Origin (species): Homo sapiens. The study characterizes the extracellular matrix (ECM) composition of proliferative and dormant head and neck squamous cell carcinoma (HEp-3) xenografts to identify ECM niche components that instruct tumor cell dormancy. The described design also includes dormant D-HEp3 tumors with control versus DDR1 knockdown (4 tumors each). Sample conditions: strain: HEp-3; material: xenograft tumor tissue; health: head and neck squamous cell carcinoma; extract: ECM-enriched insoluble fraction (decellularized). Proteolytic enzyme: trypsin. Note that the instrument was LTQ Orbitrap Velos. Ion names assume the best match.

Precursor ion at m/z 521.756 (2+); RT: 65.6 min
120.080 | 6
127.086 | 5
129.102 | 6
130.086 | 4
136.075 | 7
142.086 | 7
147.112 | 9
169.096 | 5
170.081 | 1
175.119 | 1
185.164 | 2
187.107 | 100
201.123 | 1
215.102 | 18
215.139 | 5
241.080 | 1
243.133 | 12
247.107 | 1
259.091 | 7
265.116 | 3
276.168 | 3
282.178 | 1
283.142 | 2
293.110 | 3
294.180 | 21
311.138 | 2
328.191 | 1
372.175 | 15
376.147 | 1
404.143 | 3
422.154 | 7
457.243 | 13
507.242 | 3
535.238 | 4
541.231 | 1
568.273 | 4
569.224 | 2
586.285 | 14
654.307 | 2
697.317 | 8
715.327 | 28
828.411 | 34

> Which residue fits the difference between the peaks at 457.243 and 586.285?
Subtraction gives 129.042, which matches the residue mass of glutamate (E) (129.043).

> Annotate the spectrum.
120.080  imm. F
129.102  y1-H2O
130.086  y1-NH3
136.075  imm. Y
147.112  y1
187.107  a2
215.102  b2
215.139  internal-IE-CO
241.080  internal-EE-H2O
243.133  internal-IE
259.091  internal-EE
265.116  internal-EY-CO
276.168  y2-H2O
283.142  internal-YF-CO
293.110  internal-EY
294.180  y2
311.138  internal-YF
372.175  internal-IEE
404.143  internal-EEY-H2O
422.154  internal-EEY
457.243  y3
535.238  internal-IEEY
568.273  y4-H2O
569.224  internal-EEYF
586.285  y4
697.317  y5-H2O
715.327  y5
828.411  y6

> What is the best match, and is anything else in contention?
DVIEEYFK
Certainty: confident

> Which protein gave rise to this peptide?
Small ribosomal subunit protein eS12 (RPS12, P25398), residues 122 to 129.